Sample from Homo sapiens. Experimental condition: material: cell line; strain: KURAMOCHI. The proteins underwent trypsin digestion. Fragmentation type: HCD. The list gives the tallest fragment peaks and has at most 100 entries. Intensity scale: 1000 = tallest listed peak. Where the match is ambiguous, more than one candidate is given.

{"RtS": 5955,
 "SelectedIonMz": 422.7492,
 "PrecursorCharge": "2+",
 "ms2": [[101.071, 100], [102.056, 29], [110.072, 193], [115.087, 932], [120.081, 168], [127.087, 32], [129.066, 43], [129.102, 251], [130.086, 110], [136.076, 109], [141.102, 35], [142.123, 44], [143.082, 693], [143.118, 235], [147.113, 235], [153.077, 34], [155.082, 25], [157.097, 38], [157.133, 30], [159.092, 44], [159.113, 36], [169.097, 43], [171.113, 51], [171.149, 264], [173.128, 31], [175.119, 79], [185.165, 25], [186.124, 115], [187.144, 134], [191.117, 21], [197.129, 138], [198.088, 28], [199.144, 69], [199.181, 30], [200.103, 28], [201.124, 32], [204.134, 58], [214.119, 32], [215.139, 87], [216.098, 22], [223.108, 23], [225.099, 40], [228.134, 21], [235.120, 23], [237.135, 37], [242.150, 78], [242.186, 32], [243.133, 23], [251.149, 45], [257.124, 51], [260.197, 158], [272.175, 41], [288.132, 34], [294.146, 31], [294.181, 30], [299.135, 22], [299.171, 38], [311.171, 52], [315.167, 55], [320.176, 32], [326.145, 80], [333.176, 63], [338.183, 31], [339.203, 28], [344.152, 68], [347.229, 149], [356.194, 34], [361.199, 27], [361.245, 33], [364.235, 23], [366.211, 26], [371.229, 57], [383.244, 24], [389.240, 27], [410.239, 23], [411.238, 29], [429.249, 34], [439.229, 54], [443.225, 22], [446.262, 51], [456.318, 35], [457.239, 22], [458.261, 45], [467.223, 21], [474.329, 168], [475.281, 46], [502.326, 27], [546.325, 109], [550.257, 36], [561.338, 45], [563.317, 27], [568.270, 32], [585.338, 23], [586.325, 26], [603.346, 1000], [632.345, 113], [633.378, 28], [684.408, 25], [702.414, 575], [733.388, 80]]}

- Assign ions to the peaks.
  147.113: y1 +K, 260.197: y2 +L, 347.229: y3 +S, 546.325: y5 +AQ, 603.346: y6 +G, 702.414: y7 +V, 143.082: b1 +(+43.01)-V, 242.150: b2 +V, 299.171: b3 +G, 129.102: y1-H2O, 130.086: y1-NH3, 242.186: y2-H2O, 458.261: y4-NH3, 585.338: y6-H2O, 586.325: y6-NH3, 684.408: y7-H2O, 568.270: b6-NH3, 115.087: a1, 129.066: internal GA, 157.097: internal VG, 173.128: internal SL-CO, 198.088: internal QS-H2O, 200.103: internal AQ, 201.124: internal SL, 216.098: internal QS, 228.134: internal VGA, 257.124: internal GAQ, 356.194: internal VGAQ, 101.071: immonium Q

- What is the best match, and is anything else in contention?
  (+43.01)-VVGAQSLK
Match probability: 99%